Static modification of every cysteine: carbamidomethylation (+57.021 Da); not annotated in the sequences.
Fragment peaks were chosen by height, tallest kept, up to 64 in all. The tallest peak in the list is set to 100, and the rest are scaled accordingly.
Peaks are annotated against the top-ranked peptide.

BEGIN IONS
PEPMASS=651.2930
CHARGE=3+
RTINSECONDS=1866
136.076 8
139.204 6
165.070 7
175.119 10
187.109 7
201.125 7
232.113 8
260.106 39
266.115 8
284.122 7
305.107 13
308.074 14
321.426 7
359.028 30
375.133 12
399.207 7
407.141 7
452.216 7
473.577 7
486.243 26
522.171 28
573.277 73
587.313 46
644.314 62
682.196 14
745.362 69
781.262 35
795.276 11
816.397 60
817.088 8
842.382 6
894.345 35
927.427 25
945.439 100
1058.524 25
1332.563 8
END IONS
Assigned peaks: {"175.119": "y1 +R", "399.207": "y3 +HS", "486.243": "y4 +S", "573.277": "y5 +S", "644.314": "y6 +A", "745.362": "y7 +T", "816.397": "y8 +A", "945.439": "y9 +E", "1058.524": "y10 +I", "260.106": "b2 +VC", "407.141": "b3 +M[+15.9949]", "781.262": "b6 +CVD", "894.345": "b7 +L", "927.427": "y9-H2O", "232.113": "a2", "308.074": "int CM[+15.9949]", "375.133": "int CVD", "522.171": "int M[+15.9949]CVD"}
ID: VCM[+15.9949]CVDLIEATASSHSR (confident)
PTMs: oxidation on M3; Mass error: -1.3 ppm; Matched intensity: 75%; Bond coverage: 12 of 16; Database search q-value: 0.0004; Protein's organism: Sordaria macrospora; Neutral mass: 1950.857 Da; Residues the ladder does not order: V1-C2, C4-D6, H15-S16

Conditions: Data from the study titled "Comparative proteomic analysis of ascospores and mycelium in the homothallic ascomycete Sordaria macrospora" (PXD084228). Organism: Sordaria macrospora. Sample details: genotype: wild type; medium: SWG medium. Protein cleavage by trypsin. Instrument: Q Exactive HF; fragmentation: HCD.